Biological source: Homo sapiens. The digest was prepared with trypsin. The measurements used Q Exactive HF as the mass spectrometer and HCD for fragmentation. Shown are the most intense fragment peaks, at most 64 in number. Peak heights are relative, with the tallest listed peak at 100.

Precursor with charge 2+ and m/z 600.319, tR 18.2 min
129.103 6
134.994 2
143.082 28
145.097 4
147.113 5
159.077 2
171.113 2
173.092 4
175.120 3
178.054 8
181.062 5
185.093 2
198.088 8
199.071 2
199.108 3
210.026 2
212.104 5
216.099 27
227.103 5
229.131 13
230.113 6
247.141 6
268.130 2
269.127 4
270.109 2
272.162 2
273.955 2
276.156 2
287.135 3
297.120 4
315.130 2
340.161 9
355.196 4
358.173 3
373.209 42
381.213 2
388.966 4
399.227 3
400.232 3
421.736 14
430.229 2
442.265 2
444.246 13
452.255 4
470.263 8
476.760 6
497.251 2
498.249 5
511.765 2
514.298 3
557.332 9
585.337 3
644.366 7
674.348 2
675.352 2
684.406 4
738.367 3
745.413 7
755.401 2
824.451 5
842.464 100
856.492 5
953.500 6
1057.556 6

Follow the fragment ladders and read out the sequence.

With m/z 600.319 and charge 2+, the precursor has a neutral mass of 1198.623 Da.

Beginning at water plus a proton (19.018), read the y ions from the C-terminus:
y1 147.113: +128.095 = K
y2 276.156: +129.043 = E
y3 373.209: +97.053 = P
y4 444.246: +71.037 = A
y5 557.332: +113.086 = L/I
y6 644.366: +87.034 = S
y7 745.413: +101.047 = T
y8 842.464: +97.051 = P
y10 1057.556: +215.092 = a gap that could be N + T, or Q + S
Mass difference, last y ion to MH+: 142.07 = maybe A + A

b ladder from the N-terminus, baseline proton = 1.007:
b2 143.082: +142.075 = maybe A + A
b3 230.113: +87.031 = S
b4 358.173: +128.060 = Q

These singly charged ions give only part of the sequence: {142.075}SQPTSLAPEK. L is written for L/I.

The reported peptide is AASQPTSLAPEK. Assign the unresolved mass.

AA accounts for the 142.075 gap (calc. 142.074).
Peptide mass: 1198.619 Da (calculated).

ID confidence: near certain, 99%
Labelled peaks:
* 129.10 = y1-H2O
* 143.08 = b2
* 147.11 = y1
* 159.08 = internal AS
* 171.11 = internal PT-CO
* 198.09 = internal SQ-H2O
* 199.11 = internal PT
* 212.10 = b3-H2O
* 216.10 = internal SQ
* 227.10 = internal PE
* 230.11 = b3
* 269.13 = internal ASQ-H2O
* 272.16 = internal SLA
* 276.16 = y2
* 287.14 = internal ASQ
* 340.16 = b4-H2O
* 355.20 = y3-H2O
* 358.17 = b4
* 373.21 = y3
* 399.23 = internal PTSL
* 421.74 = y8++
* 444.25 = y4
* 470.26 = internal PTSLA
* 476.76 = y9-H2O++
* 557.33 = y5
* 644.37 = y6
* 745.41 = y7
* 824.45 = y8-H2O
* 842.46 = y8
* 953.50 = y9-NH3
* 1057.56 = y10